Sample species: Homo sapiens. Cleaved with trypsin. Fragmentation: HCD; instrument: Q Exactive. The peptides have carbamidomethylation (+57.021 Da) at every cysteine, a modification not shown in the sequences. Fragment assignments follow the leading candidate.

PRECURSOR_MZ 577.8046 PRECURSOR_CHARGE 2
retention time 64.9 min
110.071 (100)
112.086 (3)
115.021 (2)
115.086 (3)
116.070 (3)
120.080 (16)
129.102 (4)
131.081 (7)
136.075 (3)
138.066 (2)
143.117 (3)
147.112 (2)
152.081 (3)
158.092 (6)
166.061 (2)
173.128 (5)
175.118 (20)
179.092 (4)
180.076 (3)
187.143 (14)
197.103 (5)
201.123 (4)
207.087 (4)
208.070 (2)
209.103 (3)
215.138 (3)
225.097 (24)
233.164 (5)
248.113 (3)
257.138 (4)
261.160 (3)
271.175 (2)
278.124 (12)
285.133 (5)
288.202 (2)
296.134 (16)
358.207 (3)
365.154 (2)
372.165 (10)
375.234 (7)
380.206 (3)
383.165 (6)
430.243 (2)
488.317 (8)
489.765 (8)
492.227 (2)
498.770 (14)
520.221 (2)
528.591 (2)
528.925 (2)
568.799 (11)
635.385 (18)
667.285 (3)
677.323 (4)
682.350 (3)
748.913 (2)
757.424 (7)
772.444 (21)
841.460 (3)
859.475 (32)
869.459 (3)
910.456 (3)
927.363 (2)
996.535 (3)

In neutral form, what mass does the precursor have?
1153.595 Da, i.e. (m/z − 1.00728) × 2.

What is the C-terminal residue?
Arginine, symbol R.

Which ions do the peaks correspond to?
175.118 y(1), 288.202 y(2), 375.234 y(3), 488.317 y(4), 635.385 y(5), 772.444 y(6), 859.475 y(7), 430.243 y(7)^2+, 996.535 y(8), 498.770 y(8)^2+, 296.134 b(3), 383.165 b(4), 520.221 b(5), 158.092 y(1)-NH3, 271.175 y(2)-NH3, 358.207 y(3)-NH3, 841.460 y(7)-H2O, 489.765 y(8)-H2O^2+, 278.124 b(3)-H2O, 365.154 b(4)-H2O, 131.081 a(2), 492.227 a(5), 568.799 precursor-H2O^2+, 173.128 internal IS-CO, 197.103 internal HS-CO, 201.123 internal IS, 207.087 internal HS-H2O, 209.103 internal AH, 225.097 internal HS, 233.164 internal FI-CO, 257.138 internal HF-CO, 261.160 internal FI, 285.133 internal HF, 372.165 internal SHF, 110.071 immonium H, 112.086 immonium R-NH3, 120.080 immonium F

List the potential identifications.
SAHSHFISLR, very strong, 99%

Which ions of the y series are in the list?
y1, y2, y3, y4, y5, y6, y7 and y8.

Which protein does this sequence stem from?
AT-rich interactive domain-containing protein 2 (ARID2, Q68CP9), residues 319 to 328.

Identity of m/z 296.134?
m/z 296.134 is assigned as b(3), that is, the first 3 residues (SAH), charge 1+.

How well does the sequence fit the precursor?
The theoretical m/z is 577.8069, which gives an error of -4.0 ppm.